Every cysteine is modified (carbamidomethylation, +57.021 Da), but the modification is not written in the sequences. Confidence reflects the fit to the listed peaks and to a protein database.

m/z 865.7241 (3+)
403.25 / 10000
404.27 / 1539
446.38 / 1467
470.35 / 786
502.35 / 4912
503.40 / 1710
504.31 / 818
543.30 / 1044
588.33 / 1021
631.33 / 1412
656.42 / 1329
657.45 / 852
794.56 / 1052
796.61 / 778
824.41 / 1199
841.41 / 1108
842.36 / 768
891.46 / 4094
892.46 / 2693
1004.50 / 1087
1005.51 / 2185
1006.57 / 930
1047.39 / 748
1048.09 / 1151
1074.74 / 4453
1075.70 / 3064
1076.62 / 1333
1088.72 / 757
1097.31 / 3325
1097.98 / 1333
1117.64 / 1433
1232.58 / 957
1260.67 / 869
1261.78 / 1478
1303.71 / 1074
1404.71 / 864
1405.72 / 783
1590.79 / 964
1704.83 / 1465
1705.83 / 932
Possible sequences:
  YGNLFDMYLDATGENPYEVPMR [0.99]
Mods: none
Explained intensity: 77%
Bonds covered: 13 of 21
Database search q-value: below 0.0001
From protein: Succinate dehydrogenase (sdhA, A0A9X5LTU8)
Species: Cutibacterium granulosum
Precursor neutral mass: 2594.150 Da
Fragment matches: {"y3+": 403.25, "y3+ isotope": 404.27, "y7++": 446.38, "y4+": 502.35, "y4+ isotope": 503.40, "y5+": 631.33, "y6+": 794.56, "y14++": 796.61, "b7-NH3+": 824.41, "b7+": 841.41, "b7+ isotope": 842.36, "y7+": 891.46, "y7+ isotope": 892.46, "b8+": 1004.50, "y8+": 1005.51, "y8+ isotope": 1006.57, "b18++": 1047.39, "y18++": 1074.74, "b19++": 1097.31, "b9+": 1117.64, "b10+": 1232.58, "b11+": 1303.71, "b12+": 1404.71, "b12+ isotope": 1405.72, "b14+": 1590.79, "b15+": 1704.83, "b15+ isotope": 1705.83}

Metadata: The biological source of the sample is Cutibacterium granulosum DSM 20700. Protein cleavage by trypsin. The measurements used Orbitrap Fusion Lumos as the mass spectrometer and CID for fragmentation. Fragments were measured at unit resolution, so match them within 0.5 m/z.